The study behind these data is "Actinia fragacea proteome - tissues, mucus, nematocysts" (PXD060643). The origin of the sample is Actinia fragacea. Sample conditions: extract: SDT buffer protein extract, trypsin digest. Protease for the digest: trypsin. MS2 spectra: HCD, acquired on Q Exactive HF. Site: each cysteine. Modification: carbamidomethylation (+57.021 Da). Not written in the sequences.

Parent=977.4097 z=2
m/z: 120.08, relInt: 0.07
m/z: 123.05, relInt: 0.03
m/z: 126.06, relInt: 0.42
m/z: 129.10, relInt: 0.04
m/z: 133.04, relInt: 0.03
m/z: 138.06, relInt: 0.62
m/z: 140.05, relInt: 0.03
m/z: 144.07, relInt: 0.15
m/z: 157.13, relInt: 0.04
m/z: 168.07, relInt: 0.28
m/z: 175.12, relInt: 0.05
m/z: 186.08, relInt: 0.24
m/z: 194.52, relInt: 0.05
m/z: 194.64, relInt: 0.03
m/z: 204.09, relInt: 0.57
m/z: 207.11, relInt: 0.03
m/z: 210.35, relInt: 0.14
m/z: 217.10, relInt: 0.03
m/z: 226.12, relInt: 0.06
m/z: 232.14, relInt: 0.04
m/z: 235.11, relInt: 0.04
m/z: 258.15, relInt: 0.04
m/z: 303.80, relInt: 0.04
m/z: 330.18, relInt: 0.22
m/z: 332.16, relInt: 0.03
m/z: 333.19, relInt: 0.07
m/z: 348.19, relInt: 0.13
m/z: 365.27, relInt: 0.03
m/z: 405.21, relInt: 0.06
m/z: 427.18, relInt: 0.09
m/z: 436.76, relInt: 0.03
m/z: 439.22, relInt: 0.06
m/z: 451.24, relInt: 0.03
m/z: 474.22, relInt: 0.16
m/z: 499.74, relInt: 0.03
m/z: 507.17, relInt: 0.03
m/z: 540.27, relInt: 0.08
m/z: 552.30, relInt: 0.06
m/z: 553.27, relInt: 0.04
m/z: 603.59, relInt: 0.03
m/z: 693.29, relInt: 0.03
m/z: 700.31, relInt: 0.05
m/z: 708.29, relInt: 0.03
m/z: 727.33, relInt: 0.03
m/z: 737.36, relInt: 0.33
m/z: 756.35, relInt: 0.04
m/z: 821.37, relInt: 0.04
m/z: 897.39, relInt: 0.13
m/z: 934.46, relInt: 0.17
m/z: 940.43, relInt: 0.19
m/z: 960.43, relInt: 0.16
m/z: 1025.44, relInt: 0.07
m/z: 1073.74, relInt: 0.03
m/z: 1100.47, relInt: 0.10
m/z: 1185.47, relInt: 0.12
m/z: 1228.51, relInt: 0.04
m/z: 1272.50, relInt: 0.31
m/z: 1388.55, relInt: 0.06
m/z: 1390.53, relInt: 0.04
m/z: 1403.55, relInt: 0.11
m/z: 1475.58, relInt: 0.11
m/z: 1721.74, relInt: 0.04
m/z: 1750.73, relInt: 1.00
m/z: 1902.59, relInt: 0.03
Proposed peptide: FSIMSCQCPSGYTGR, carrying O-linked sugar of composition HexNAc1 (+203.079 Da) at an undetermined site - good
Neutral mass: 1952.805 Da
Peak annotations: {"imm. F": 120.08, "imm. C(cam)": 133.04, "HexNAc fragment": 138.06, "HexNAc fragment": 144.07, "HexNAc-2H2O": 168.07, "y1": 175.12, "HexNAc-H2O": 186.08, "HexNAc": 204.09, "a2": 207.11, "b2-H2O": 217.10, "y2": 232.14, "b2": 235.11, "b3-H2O": 330.18, "SIM internal": 332.16, "y3": 333.19, "b3": 348.19, "MSCQ internal": 507.17, "y5": 553.27, "b6-H2O": 708.29, "y7": 737.36, "y8": 897.39, "y9": 1025.44, "y10": 1185.47, "y11": 1272.50, "y12": 1403.55, "Y0": 1750.73}